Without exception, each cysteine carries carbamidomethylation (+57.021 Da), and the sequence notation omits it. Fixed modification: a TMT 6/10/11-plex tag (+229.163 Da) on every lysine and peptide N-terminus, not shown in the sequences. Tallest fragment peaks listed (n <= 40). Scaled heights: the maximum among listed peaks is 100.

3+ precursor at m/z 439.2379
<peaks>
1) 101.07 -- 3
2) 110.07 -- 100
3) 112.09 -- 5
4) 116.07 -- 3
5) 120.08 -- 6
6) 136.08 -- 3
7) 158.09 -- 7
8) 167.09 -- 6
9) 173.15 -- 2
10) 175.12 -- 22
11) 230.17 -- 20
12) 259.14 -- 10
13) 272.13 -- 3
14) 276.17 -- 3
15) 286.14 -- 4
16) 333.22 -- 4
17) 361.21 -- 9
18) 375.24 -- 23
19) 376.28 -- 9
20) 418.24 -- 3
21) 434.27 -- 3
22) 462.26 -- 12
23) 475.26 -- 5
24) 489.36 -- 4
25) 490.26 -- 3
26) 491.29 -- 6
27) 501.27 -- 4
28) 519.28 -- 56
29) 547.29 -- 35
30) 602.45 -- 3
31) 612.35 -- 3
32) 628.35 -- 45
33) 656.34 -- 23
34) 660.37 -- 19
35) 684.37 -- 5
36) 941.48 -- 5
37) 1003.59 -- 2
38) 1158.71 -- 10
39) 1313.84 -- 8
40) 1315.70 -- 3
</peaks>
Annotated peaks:
175.12: y1 +R
276.17: y2 +T
375.24: y3 +V
490.26: y4 +D
547.29: y5 +G
660.37: y6 +L
361.21: b1 +M
462.26: b2 +T
519.28: b3 +G
656.34: b4 +H
941.48: b7 +LGD
158.09: y1-NH3
259.14: y2-NH3
501.27: b3-H2O
333.22: a1
434.27: a2
491.29: a3
628.35: a4
1315.70: prec
272.13: internal-GDV
286.14: internal-LGD
110.07: H immonium
112.09: R-NH3 immonium
230.17: tag ion
Sequences that fit:
- MTGHLGDVTR	firm
Theoretical neutral mass: 1314.6917 Da
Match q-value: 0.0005
Organism: Cupriavidus necator
Precursor neutral mass: 1314.692 Da
Stretches of unproven order: none

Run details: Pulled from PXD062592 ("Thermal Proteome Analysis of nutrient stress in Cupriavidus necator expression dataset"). The biological material was derived from Cupriavidus necator H16. Peptides were generated by digestion with trypsin. Recorded on Q Exactive. Multiply charged fragments may be listed at their singly charged m/z, since the data were charge-deconvoluted.